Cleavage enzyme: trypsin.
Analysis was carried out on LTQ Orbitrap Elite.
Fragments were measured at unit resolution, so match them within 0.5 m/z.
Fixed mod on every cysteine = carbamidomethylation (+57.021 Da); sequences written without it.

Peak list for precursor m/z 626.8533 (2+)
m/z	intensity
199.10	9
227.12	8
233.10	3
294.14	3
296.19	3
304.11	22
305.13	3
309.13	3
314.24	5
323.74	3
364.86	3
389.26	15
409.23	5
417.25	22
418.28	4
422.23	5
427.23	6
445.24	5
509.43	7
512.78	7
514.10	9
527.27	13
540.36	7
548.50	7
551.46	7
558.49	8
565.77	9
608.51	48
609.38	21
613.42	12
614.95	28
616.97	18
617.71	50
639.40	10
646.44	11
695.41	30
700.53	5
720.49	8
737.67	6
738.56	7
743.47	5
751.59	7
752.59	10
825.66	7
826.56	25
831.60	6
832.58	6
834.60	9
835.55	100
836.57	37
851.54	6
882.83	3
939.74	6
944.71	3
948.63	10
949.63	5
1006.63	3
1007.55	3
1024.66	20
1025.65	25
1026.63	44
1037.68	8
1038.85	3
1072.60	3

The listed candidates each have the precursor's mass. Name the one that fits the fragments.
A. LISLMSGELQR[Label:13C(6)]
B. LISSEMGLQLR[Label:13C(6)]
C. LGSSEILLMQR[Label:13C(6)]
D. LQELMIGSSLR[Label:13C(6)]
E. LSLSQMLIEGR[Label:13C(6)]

(A)
Matched ions (b and y): 17 for A, 10 for B, 4 for C, 4 for D and 5 for E.

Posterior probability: 99%
Labelled peaks: 617.71 = precursor-H2O^2, 608.51 = y5, 1026.63 = y9, 695.41 = y6, 826.56 = y7, 609.38 = y5 isotope, 199.10 = a2, 514.10 = y9^2, 227.12 = b2, 558.49 = b5, 551.46 = y4, 540.36 = b5-H2O, 939.74 = y8, 831.60 = b8, 427.23 = b4, 409.23 = b4-H2O, 314.24 = b3, 422.23 = y3, 309.13 = y2, 1072.60 = b10, 944.71 = b9